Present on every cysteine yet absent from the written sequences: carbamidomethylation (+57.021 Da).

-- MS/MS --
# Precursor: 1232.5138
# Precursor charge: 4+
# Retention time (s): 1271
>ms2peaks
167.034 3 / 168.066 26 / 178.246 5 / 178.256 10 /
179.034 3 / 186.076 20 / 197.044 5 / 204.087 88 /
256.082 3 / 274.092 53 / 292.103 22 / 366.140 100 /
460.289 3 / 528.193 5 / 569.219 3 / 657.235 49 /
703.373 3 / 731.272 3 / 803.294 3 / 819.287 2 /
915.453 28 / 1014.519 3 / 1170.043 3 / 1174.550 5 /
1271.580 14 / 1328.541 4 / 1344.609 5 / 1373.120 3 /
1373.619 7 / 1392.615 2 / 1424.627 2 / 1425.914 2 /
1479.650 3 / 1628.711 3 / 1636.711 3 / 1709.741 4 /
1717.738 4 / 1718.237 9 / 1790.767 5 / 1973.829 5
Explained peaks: [(168.066, "HexNAc-2H2O oxonium"), (186.076, "HexNAc-H2O oxonium"), (204.087, "HexNAc oxonium"), (366.140, "HexHexNAc oxonium"), (460.289, "y4+"), (528.193, "Hex2HexNAc oxonium"), (703.373, "y6+"), (915.453, "y8+"), (1014.519, "y9+"), (1170.043, "Y0++"), (1174.550, "y10+"), (1271.580, "Y1++"), (1344.609, "Y1+Fuc++"), (1373.120, "Y2++"), (1373.619, "Y2++ M+1"), (1392.615, "y12+"), (1424.627, "b13+"), (1479.650, "y13+"), (1636.711, "b15+")]
Sequences that fit:
1. GLTFQQNASSMCVPDQDTAIR carrying about 2588 Da of N-glycan of unsettled composition (90%)
Precursor neutral mass: 4926.026 Da

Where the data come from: Taxonomy: Homo sapiens. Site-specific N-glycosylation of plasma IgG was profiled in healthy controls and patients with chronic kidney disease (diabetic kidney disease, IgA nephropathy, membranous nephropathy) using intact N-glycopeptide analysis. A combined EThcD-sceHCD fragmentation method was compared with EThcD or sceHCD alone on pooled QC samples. The sample was digested using trypsin. Instrument: Orbitrap Fusion Lumos (fragmentation by HCD).